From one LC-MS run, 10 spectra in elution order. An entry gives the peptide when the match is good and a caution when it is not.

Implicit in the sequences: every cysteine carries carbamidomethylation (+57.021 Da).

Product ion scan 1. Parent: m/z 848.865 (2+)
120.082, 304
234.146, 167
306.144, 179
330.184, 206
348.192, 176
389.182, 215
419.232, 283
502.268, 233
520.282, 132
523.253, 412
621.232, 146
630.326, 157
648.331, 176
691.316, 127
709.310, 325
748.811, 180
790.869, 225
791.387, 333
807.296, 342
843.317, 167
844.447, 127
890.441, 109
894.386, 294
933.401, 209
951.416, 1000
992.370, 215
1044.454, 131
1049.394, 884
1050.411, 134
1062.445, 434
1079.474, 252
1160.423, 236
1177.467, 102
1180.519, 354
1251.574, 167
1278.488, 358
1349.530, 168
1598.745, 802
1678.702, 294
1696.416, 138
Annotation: 234.146 (y2+ +SK) | 621.232 (y5+ +GS(+79.97)Y) | 807.296 (y7+ +GE) | 992.370 (y9+ +GQ) | 1049.394 (y10+ +G) | 1177.467 (y11+ +Q) | 1278.488 (y12+ +T) | 1349.530 (y13+ +A) | 748.811 (y14++ +F) | 348.192 (b3+ +LSF) | 419.232 (b4+ +A) | 520.282 (b5+ +T) | 648.331 (b6+ +Q) | 890.441 (b9+ +GGQ) | 523.253 (y5-H3PO4+) | 709.310 (y7-H3PO4+) | 894.386 (y9-H3PO4+) | 951.416 (y10-H3PO4+) | 1079.474 (y11-H3PO4+) | 1160.423 (y11-NH3+) | 1180.519 (y12-H3PO4+) | 1251.574 (y13-H3PO4+) | 330.184 (b3-H2O+) | 502.268 (b5-H2O+) | 630.326 (b6-H2O+) | 306.144 (internal SFA) | 120.082 (imm F)
ID: LSFATQGGQGEGS(+79.97)YSK
Assignment confidence: 0.75
Runners-up: LSFATQGGQGEGSYS(+79.97)K (prob. 0.20)
The doubt is over which residue is modified.

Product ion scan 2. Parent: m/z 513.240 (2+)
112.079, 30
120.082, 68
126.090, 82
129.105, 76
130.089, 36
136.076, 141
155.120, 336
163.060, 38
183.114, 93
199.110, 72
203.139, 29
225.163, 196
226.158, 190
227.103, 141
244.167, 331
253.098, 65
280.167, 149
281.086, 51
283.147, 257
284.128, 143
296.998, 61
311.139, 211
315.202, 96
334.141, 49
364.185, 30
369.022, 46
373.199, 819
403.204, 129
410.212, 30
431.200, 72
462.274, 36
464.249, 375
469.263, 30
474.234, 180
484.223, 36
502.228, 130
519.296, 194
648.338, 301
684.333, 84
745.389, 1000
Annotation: 244.167 (y2+ +PK) | 315.202 (y3+ +A) | 462.274 (y4+ +F) | 519.296 (y5+ +G) | 648.338 (y6+ +E) | 745.389 (y7+ +P) | 373.199 (y7++) | 281.086 (b2+ +S(+79.97)L) | 226.158 (y2-H2O+) | 183.114 (b2-H3PO4+) | 280.167 (b3-H3PO4+) | 684.333 (b7-H3PO4+) | 253.098 (a2+) | 464.249 (precursor-H3PO4++) | 199.110 (internal PE-CO) | 227.103 (internal PE) | 284.128 (internal PEG) | 334.141 (internal EGF) | 502.228 (internal PEGFA) | 120.082 (imm F)
ID: S(+79.97)LPEGFAPK
Assignment confidence: 0.98
Runners-up: none
Chemical formula: C44H69N10O16P
Calculated mass: 1024.4631 Da
Bond coverage: 6 of 8
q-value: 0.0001

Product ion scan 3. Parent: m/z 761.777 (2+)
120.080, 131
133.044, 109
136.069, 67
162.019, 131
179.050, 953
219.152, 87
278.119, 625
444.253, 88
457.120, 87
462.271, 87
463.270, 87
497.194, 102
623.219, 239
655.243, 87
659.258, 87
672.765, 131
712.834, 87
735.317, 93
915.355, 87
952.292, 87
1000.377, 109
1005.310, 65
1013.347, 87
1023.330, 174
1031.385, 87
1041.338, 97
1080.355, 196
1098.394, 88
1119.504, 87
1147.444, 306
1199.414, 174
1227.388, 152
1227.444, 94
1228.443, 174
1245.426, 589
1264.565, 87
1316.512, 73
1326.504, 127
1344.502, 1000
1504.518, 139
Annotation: no ion series assigned
ID: none found

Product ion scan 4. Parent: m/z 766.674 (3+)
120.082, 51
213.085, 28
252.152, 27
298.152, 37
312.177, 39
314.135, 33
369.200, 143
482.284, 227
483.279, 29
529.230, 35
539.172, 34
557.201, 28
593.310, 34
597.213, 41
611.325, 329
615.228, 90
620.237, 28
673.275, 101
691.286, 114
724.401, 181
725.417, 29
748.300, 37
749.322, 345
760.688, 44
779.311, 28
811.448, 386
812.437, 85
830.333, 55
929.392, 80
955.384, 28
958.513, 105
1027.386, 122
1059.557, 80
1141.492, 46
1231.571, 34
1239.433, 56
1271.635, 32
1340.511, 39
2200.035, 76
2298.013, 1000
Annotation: 312.177 (y2+ +HR) | 369.200 (y3+ +G) | 482.284 (y4+ +L) | 611.325 (y5+ +E) | 724.401 (y6+ +I) | 811.448 (y7+ +S) | 958.513 (y8+ +F) | 1059.557 (y9+ +T) | 1271.635 (y11+ +PD) | 1027.386 (b8+) | 1239.433 (b10+ +PD) | 620.237 (b10++) | 1340.511 (b11+ +T) | 593.310 (y5-H2O+) | 929.392 (b8-H3PO4+) | 1141.492 (b10-H3PO4+) | 2298.013 (precursor+) | 314.135 (internal PDT) | 120.082 (imm F)
ID: VSDS(+79.97)WKEDPDTFSIELGHR
Assignment confidence: 0.50
Runners-up: VS(+79.97)DSWKEDPDTFSIELGHR (prob. 0.45)
The doubt is over which residue is modified.

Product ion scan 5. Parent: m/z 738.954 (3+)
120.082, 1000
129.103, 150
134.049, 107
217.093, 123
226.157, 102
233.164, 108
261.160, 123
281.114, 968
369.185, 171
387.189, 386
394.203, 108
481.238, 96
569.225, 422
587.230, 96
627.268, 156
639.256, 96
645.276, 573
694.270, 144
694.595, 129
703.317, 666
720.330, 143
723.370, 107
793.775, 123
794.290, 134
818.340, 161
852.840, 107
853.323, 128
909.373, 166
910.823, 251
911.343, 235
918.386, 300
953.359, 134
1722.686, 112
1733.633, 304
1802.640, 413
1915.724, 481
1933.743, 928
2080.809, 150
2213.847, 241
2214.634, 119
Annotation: no ion series assigned
ID: no peptide assigned

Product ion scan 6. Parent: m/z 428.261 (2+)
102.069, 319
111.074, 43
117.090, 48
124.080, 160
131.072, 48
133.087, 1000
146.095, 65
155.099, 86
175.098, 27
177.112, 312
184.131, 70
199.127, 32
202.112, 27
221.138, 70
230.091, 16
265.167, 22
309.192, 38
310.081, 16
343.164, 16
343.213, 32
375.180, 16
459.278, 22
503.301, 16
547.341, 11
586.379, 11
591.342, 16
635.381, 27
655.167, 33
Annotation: no ion series assigned
ID: unidentified

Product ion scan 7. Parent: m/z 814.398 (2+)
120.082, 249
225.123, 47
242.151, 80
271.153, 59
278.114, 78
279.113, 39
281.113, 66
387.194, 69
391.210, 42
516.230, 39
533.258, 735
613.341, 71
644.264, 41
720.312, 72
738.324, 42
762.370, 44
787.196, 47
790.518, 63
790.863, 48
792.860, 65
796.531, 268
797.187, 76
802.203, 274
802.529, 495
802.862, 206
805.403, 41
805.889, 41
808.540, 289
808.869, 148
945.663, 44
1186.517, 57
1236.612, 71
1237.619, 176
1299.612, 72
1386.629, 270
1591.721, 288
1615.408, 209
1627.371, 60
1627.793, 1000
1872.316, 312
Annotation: 613.341 (y5+) | 1186.517 (y10+) | 1299.612 (y11+ +L) | 1386.629 (y12+ +S) | 242.151 (b2+ +LQ) | 225.123 (b2-NH3+) | 805.403 (precursor-H2O++) | 805.889 (precursor-NH3++) | 1627.793 (precursor+) | 120.082 (imm F)
ID: LQSLDDDEVFTFAK
Assignment confidence: 0.90
Runners-up: none
Chemical formula: C73H110N16O26
Calculated mass: 1626.7777 Da
Bond coverage: 4 of 13
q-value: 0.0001

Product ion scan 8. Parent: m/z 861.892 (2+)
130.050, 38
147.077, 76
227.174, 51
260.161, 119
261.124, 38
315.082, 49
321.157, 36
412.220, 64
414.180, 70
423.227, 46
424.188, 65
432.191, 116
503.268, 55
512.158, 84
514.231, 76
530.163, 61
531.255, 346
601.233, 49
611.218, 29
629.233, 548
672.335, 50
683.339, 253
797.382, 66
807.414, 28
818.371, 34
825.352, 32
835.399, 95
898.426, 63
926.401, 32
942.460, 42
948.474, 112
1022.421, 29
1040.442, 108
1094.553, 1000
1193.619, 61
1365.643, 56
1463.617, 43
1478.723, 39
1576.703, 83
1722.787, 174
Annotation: no ion series assigned
ID: unidentified

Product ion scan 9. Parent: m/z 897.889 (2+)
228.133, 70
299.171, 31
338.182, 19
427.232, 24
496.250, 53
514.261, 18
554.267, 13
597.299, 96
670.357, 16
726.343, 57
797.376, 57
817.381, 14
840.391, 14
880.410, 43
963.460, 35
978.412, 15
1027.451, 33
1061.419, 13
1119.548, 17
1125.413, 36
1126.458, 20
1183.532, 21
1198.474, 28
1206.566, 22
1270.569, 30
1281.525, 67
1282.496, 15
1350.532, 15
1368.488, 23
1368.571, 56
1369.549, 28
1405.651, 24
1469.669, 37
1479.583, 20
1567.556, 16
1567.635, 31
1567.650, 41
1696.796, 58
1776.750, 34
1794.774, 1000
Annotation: 338.182 (y2+ +YR) | 496.250 (y4+ +GT) | 597.299 (y5+ +T) | 726.343 (y6+ +E) | 797.376 (y7+ +A) | 978.412 (y8+ +T(+79.97)) | 1125.413 (y9+ +M(+15.99)) | 1281.525 (y11+ +GV) | 1368.571 (y12+ +S) | 1567.650 (y14+ +AQ) | 228.133 (b2+ +VQ) | 299.171 (b3+ +A) | 427.232 (b4+ +Q) | 514.261 (b5+ +S) | 670.357 (b7+ +GV) | 817.381 (b8+ +M(+15.99)) | 1198.474 (b11+ +T(+79.97)AE) | 880.410 (y8-H3PO4+) | 1027.451 (y9-H3PO4+) | 1183.532 (y11-H3PO4+) | 1270.569 (y12-H3PO4+) | 1350.532 (y12-H2O+) | 1479.583 (y13-NH3+) | 1469.669 (y14-H3PO4+) | 554.267 (b6-NH3+) | 1282.496 (b12-NH3+) | 1794.774 (precursor+)
ID: VQAQSGVM(+15.99)T(+79.97)AETGTYR
Assignment confidence: 0.99
Runners-up: none
Chemical formula: C70H116N21O30PS
Calculated mass: 1793.7655 Da
Bond coverage: 11 of 15
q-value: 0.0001

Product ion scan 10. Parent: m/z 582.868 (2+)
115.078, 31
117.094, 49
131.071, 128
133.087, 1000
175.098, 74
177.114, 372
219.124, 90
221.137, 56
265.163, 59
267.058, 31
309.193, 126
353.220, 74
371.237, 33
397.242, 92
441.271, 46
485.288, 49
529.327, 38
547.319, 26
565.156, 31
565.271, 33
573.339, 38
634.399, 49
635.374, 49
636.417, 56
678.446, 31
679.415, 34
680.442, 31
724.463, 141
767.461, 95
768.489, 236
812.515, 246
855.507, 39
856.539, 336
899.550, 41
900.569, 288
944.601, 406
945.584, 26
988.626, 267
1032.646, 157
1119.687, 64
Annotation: no ion series assigned
ID: none found

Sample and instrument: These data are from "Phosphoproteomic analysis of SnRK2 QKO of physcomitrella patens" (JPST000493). Sample details: organism: Physcomitrella patens. Digestion: trypsin. Instrument of acquisition: TripleTOF 5600.